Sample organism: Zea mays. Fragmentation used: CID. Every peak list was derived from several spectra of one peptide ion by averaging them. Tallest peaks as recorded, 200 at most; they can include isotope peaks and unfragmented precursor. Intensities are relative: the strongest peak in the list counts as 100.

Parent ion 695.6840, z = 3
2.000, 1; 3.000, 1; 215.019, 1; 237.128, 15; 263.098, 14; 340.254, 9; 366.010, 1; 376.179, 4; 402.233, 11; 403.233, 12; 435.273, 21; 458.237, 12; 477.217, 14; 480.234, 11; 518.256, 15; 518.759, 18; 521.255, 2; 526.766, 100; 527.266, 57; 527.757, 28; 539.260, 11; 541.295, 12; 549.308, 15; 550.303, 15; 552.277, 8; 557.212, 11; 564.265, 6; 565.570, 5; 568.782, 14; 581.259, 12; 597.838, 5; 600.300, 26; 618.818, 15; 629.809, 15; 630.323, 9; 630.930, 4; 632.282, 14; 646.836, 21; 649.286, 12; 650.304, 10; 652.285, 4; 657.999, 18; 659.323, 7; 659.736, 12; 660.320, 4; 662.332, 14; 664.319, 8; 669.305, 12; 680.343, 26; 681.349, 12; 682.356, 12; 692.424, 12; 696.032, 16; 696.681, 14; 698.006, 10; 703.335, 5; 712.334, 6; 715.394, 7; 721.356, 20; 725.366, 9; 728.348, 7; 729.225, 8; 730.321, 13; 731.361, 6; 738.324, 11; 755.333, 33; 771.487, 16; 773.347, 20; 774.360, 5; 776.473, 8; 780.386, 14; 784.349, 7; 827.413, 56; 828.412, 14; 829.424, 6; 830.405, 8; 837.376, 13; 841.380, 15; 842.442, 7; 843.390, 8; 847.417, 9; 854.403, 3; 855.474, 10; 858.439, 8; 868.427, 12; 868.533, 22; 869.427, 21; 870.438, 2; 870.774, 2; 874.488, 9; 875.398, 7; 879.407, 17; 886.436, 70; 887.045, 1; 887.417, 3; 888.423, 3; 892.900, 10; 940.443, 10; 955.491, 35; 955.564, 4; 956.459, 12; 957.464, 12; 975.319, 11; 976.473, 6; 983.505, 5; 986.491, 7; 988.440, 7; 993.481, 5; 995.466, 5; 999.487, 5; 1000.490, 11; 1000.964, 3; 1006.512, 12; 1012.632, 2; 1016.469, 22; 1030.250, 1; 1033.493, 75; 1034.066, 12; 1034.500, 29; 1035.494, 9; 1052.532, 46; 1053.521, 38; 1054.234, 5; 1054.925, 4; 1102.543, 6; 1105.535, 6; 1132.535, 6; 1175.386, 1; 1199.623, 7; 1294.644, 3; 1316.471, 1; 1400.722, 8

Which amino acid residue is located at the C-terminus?
Arginine [R].

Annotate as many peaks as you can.
402.233 [y3 +NLR], 549.308 [y4 +F], 680.343 [y5 +M], 827.413 [y6 +F], 955.491 [y7 +Q], 1052.532 [y8 +P], 526.766 [y8(2+)], 1199.623 [y9 +F], 600.300 [y9(2+)], 999.487 [y16(2+)], 539.260 [b5], 773.347 [b7 +FS], 886.436 [b8 +L], 1033.493 [b9 +F], 629.809 [b11(2+) +PQ], 703.335 [b12(2+) +F], 518.256 [y8-NH3(2+)], 521.255 [b5-H2O], 669.305 [b6-NH3], 755.333 [b7-H2O], 868.427 [b8-H2O], 869.427 [b8-NH3], 1016.469 [b9-NH3], 858.439 [a8], 518.759 [y8-NH3(2+) iso1], 527.266 [y8(2+) iso1], 681.349 [y5 iso1], 774.360 [b7 iso1], 828.412 [y6 iso1], 829.424 [y6 iso2], 870.438 [b8-NH3 iso1], 1034.500 [b9 iso1], 1035.494 [b9 iso2], 1053.521 [y8 iso1]

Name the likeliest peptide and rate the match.
- SLHSNFSLFPQFMFNLR 99%

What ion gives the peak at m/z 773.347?
m/z 773.347: b7, the first 7 residues (SLHSNFS), charge 1+.

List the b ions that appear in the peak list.
b5, b7, b8, b9, b11 and b12.

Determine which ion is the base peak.
m/z 526.766 = y8(2+); the last 8 residues (PQFMFNLR), charge 2+.

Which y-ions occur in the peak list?
y3, y4, y5, y6, y7, y8, y9 and y16.